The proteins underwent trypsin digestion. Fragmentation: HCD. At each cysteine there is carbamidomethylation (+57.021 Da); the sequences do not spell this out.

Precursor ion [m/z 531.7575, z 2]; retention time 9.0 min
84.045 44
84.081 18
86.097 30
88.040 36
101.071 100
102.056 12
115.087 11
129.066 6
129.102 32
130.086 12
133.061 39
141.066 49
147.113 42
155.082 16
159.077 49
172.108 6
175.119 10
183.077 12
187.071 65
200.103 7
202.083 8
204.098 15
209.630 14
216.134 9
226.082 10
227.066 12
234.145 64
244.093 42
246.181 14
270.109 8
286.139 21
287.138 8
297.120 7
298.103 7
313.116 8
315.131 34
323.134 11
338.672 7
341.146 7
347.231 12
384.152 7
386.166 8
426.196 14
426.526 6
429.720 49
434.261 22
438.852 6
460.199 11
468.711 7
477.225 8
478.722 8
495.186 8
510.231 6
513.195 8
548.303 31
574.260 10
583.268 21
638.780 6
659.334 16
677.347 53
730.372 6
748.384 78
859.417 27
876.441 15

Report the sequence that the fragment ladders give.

The precursor appears at m/z 531.7575 with charge 2+; its neutral mass is 1061.500 Da.

y series, C-terminal residue first, counted from water plus a proton (19.018):
y1 147.113: +128.095 = K
y2 234.145: +87.032 = S
y3 347.231: +113.086 = L/I
y4 434.261: +87.030 = S
y5 548.303: +114.042 = N
y6 677.347: +129.044 = E
y7 748.384: +71.037 = A
y8 876.441: +128.057 = Q
Gap between the last y ion and the whole peptide (MH+): 186.07 = a mass that would fit W, or A + D, or E + G

b-ion series, N-terminus onward, starting at 1.007 (a proton):
b(n) 187.071: +186.064 = a mass that would fit W, or A + D, or E + G
b(n) 315.131: +128.060 = Q
b(n) 386.166: +71.035 = A

Partial sequence: [186.064]QAENSLSK. Leu and Ile weigh the same, so both are written L.

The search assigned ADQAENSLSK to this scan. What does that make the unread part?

186.064 = AD (calculated 186.064)
The whole peptide comes to 1061.499 Da, against 1061.500 measured.

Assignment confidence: 0.99
Explained peaks: 101.071 (immonium Q) | 748.384 (y7+) | 187.071 (b2+) | 234.145 (y2+) | 677.347 (y6+) | 429.720 (y8-H2O++) | 159.077 (a2+) | 84.045 (immonium E-H2O) | 147.113 (y1+) | 244.093 (internal DQ) | 88.040 (immonium D) | 315.131 (b3+) | 129.102 (y1-H2O+) | 548.303 (y5+) | 86.097 (immonium L/I) | 859.417 (y8-NH3+) | 434.261 (y4+) | 84.081 (immonium K-NH3) | 659.334 (y6-H2O+) | 876.441 (y8+) | 130.086 (y1-NH3+) | 102.056 (immonium E) | 347.231 (y3+) | 216.134 (y2-H2O+) | 287.138 (a3+) | 386.166 (b4+) | 202.083 (internal NS) | 297.120 (b3-H2O+) | 200.103 (internal QA) | 298.103 (b3-NH3+) | 172.108 (internal QA-CO) | 730.372 (y7-H2O+)